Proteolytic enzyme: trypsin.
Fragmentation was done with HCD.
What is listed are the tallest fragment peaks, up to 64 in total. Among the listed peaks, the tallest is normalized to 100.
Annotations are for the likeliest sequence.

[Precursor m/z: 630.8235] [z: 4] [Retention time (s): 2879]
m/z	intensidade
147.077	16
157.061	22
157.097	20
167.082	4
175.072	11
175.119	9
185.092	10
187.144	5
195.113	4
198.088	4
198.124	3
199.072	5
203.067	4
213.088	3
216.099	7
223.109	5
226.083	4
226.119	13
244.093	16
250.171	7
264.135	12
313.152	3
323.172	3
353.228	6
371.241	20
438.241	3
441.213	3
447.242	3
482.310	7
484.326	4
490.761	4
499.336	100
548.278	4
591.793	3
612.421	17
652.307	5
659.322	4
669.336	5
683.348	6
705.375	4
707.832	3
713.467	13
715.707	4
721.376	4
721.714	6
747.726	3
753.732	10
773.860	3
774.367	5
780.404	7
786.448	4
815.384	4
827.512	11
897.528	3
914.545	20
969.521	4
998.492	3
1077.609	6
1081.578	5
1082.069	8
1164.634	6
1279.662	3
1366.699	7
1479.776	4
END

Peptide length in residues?
The peptide has 23 residues.

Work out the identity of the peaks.
499.34 y4
250.17 y4 2+
612.42 y5
713.47 y6
827.51 y7
914.55 y8
1077.61 y9
1164.63 y10
1279.66 y11
1366.70 y12
1479.78 y13
1081.58 y19 2+
721.38 y19 3+
753.73 y20 3+
175.07 b2
482.31 y4-NH3
897.53 y8-NH3
157.06 b2-H2O
244.09 b3-H2O
147.08 a2
157.10 internal-SP-CO
167.08 internal-SP-H2O
185.09 internal-SP
195.11 internal-PP
198.09 internal-QS-H2O
198.12 internal-PQ-CO
203.07 internal-SD
216.10 internal-QS
226.12 internal-PQ
313.15 internal-PQS
323.17 internal-PPQ
353.23 internal-PVR
441.21 internal-PQSQ
652.31 internal-PPQSQN
683.35 internal-PQSQNK
721.71 y19 3+ 13C

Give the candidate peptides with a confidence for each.
#1 SSSPPQSQNKLSDSYSNTLPVRK, probability 99%

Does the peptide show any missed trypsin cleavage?
The enzyme failed to cut after K10 and R22, giving a count of 2.